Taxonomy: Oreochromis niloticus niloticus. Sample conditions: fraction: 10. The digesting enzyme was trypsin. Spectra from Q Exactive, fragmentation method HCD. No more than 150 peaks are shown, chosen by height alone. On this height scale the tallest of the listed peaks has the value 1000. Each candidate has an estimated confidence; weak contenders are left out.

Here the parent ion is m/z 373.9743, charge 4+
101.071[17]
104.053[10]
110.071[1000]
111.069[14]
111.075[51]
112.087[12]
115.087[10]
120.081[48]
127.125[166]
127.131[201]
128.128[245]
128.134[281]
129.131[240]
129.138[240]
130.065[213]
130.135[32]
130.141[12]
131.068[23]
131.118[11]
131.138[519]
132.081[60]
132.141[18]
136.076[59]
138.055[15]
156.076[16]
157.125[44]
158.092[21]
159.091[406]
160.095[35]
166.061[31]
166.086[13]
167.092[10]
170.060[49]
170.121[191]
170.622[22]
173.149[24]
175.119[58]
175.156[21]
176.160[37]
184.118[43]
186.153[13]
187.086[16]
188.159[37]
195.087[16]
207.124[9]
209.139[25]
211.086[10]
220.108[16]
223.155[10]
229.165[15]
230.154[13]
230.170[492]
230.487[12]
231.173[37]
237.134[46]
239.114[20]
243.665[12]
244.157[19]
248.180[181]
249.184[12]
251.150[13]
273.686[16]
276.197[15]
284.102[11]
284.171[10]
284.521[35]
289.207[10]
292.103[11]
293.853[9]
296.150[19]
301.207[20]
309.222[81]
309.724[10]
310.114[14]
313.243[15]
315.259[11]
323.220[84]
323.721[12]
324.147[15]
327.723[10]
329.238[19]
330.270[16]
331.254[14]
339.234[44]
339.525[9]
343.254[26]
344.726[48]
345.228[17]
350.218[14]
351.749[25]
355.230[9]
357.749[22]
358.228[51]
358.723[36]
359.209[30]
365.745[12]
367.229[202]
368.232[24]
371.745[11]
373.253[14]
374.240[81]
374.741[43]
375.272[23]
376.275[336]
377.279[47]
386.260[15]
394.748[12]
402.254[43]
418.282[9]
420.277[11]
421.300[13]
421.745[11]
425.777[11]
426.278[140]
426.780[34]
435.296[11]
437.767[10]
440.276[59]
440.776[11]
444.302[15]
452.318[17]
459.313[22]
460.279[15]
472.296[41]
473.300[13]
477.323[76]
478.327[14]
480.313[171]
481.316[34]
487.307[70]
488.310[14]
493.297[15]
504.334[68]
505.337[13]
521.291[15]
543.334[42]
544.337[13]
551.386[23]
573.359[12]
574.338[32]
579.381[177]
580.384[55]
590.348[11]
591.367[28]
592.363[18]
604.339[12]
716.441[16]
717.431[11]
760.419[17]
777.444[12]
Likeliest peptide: (+229.16)-HLVHWNTK(+229.16) [firm, 99%]
Chemical formula: C64[13C]8H111N17[15N]2O15; Theoretical neutral mass: 1491.8716 Da; Precursor mass error: -2.4 ppm; Matched intensity: 64%; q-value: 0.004; Precursor neutral mass: 1491.868 Da; Specificity: one end was not made by the enzyme; Residues whose order the peaks leave open: none
What each peak is:
- 110.071: immonium H
- 111.075: immonium H M+1
- 127.125: reporter ion
- 127.131: reporter ion
- 128.128: reporter ion
- 128.134: reporter ion
- 129.131: reporter ion
- 129.138: reporter ion
- 130.135: reporter ion
- 130.141: reporter ion
- 131.138: reporter ion
- 132.141: reporter ion M+1
- 159.091: immonium W
- 160.095: immonium W M+1
- 184.118: b1++
- 209.139: internal-VH-CO
- 230.170: intact tag
- 231.173: intact tag M+1
- 237.134: internal-VH
- 296.150: internal-HW-CO
- 324.147: internal-HW
- 339.234: a1
- 339.525: b6+++
- 350.218: internal-LVH
- 358.723: b4++
- 367.229: b1
- 368.232: b1 M+1
- 376.275: y1
- 377.279: y1 M+1
- 452.318: a2
- 459.313: y2-H2O
- 477.323: y2
- 478.327: y2 M+1
- 480.313: b2
- 481.316: b2 M+1
- 551.386: a3
- 573.359: y3-H2O
- 574.338: y3-NH3
- 579.381: b3
- 580.384: b3 M+1
- 591.367: y3
- 716.441: b4
- 760.419: y4-NH3
- 777.444: y4